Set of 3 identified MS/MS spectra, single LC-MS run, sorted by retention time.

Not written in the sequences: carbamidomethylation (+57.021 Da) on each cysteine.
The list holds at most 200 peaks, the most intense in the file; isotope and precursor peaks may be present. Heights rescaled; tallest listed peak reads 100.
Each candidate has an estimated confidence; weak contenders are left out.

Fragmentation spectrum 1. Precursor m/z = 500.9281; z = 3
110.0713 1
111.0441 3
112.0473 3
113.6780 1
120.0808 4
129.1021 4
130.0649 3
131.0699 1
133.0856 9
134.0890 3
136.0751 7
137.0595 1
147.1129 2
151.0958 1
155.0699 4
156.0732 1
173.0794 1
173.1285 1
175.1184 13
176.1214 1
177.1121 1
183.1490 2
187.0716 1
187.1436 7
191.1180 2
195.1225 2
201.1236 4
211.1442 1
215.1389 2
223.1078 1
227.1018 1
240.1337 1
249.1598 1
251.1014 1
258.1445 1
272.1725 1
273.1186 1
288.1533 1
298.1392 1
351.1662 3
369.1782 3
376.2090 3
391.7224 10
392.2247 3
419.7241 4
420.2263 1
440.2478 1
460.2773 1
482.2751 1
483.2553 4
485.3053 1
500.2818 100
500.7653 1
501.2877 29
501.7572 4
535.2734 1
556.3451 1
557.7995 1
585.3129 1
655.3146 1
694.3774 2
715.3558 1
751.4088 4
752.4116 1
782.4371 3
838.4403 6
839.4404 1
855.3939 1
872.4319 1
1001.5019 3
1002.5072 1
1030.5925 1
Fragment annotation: {"147.1129": "y1 +K", "460.2773": "y4 +LAE", "751.4088": "y7 +GPH", "376.2090": "y7^2", "838.4403": "y8 +S", "419.7241": "y8^2", "1001.5019": "y9 +Y", "557.7995": "y10^2 +I", "187.0716": "b2 +EG", "129.1021": "y1-18", "369.1782": "b4-18", "258.1445": "a3", "110.0713": "immonium H", "136.0751": "immonium Y", "420.2263": "y8^2+i", "752.4116": "y7+i", "839.4404": "y8+i", "1002.5072": "y9+i"}
Matches:
  EGVTIYSGPHLAEK | confident

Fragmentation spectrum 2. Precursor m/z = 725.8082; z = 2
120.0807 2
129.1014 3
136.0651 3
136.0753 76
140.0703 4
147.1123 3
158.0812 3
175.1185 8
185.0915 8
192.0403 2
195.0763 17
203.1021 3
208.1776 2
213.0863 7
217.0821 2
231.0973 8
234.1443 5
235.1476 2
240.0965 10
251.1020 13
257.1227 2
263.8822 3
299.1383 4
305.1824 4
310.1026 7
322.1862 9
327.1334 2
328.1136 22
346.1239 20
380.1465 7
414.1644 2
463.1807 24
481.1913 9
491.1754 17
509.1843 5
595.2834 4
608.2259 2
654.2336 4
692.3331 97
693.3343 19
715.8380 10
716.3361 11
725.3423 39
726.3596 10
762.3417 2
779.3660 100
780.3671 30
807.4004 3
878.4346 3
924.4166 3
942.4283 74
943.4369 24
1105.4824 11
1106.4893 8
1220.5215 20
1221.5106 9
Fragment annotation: {"175.1185": "y1 +R", "322.1862": "y2 +F", "595.2834": "y5 +SGE", "692.3331": "y6 +P", "779.3660": "y7 +S", "942.4283": "y8 +Y", "1105.4824": "y9 +Y", "1220.5215": "y10 +D", "231.0973": "b2 +ET", "346.1239": "b3 +D", "509.1843": "b4 +Y", "762.3417": "y7-17", "924.4166": "y8-18", "213.0863": "b2-18", "328.1136": "b3-18", "491.1754": "b4-18", "654.2336": "b5-18", "203.1021": "a2", "481.1913": "a4", "185.0915": "int(SP)", "217.0821": "int(TD)", "251.1020": "int(YS)", "299.1383": "int(YY-28)", "327.1334": "int(YY)", "380.1465": "int(TDY)", "414.1644": "int(YYS)", "120.0807": "immonium F", "136.0753": "immonium Y", "693.3343": "y6+i", "780.3671": "y7+i", "943.4369": "y8+i", "1106.4893": "y9+i"}
Matches:
  ETDYYSPSGEFR | confident

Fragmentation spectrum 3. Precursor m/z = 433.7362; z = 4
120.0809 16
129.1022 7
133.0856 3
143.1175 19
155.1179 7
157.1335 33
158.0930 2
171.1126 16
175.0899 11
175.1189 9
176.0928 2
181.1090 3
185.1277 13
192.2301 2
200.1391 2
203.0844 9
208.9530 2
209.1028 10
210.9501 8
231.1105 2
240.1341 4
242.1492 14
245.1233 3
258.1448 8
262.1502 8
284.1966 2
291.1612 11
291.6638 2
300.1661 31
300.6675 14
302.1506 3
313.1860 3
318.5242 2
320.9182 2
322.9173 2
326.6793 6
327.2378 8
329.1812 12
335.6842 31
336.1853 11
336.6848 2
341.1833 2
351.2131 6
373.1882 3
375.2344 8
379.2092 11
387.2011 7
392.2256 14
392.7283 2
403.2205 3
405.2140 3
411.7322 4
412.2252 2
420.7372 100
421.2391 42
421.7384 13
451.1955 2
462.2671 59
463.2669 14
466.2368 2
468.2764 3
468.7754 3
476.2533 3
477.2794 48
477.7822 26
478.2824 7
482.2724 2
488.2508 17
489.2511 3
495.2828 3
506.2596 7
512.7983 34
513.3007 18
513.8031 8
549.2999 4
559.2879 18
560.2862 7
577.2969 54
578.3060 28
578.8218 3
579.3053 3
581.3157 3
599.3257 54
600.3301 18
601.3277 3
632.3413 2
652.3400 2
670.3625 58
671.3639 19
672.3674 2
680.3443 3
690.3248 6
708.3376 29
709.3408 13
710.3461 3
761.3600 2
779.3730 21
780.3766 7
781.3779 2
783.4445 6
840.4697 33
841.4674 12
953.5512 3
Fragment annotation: {"175.1189": "y1 +R", "262.1502": "y2 +S", "375.2344": "y3 +L", "462.2671": "y4 +S", "599.3257": "y5 +H", "300.1661": "y5^2", "670.3625": "y6 +A", "335.6842": "y6^2", "783.4445": "y7 +L", "392.2256": "y7^2", "840.4697": "y8 +G", "420.7372": "y8^2", "953.5512": "y9 +L", "477.2794": "y9^2", "318.5242": "y9^3", "512.7983": "y10^2 +A", "258.1448": "b2 +KE", "405.2140": "b3 +F", "506.2596": "b4 +T", "577.2969": "b5 +A", "708.3376": "b6 +M", "779.3730": "b7 +A", "158.0930": "y1-17", "245.1233": "y2-17", "581.3157": "y5-18", "291.1612": "y5-18^2", "326.6793": "y6-18^2", "411.7322": "y8-18^2", "412.2252": "y8-17^2", "468.2764": "y9-18^2", "240.1341": "b2-18", "387.2011": "b3-18", "488.2508": "b4-18", "559.2879": "b5-18", "690.3248": "b6-18", "761.3600": "b7-18", "466.2368": "b9-18^2", "549.2999": "a5", "680.3443": "a6", "143.1175": "int(LG-28)", "157.1335": "int(AL-28)", "171.1126": "int(LG)", "175.0899": "int(AM-28)", "181.1090": "int(AH-28)", "185.1277": "int(AL)", "203.0844": "int(AM)", "209.1028": "int(AH)", "242.1492": "int(ALG)", "284.1966": "int(LGL)", "373.1882": "int(MALG)", "379.2092": "int(GLAH)", "120.0809": "immonium F", "176.0928": "int(AM-28)+i", "291.6638": "y5-18^2+i", "300.6675": "y5^2+i", "336.1853": "y6^2+i", "336.6848": "y6^2+2i", "392.7283": "y7^2+i", "421.2391": "y8^2+i", "421.7384": "y8^2+2i", "463.2669": "y4+i", "468.7754": "y9-18^2+i", "477.7822": "y9^2+i", "478.2824": "y9^2+2i", "489.2511": "b4-18+i", "513.3007": "y10^2+i", "513.8031": "y10^2+2i", "560.2862": "b5-18+i", "600.3301": "y5+i", "601.3277": "y5+2i", "671.3639": "y6+i", "672.3674": "y6+2i", "709.3408": "b6+i", "710.3461": "b6+2i", "780.3766": "b7+i", "781.3779": "b7+2i", "841.4674": "y8+i"}
Matches:
  KEFTAMALGLAHSLSR | confident

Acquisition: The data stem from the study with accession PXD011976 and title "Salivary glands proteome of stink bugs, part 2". Organism of origin: Nezara viridula. Conditions of this sample: material: salivary glands; sex and stage: mature female; extract: soluble protein extract, trypsin digest. For digestion, trypsin was used. Note that the instrument was Q Exactive Plus.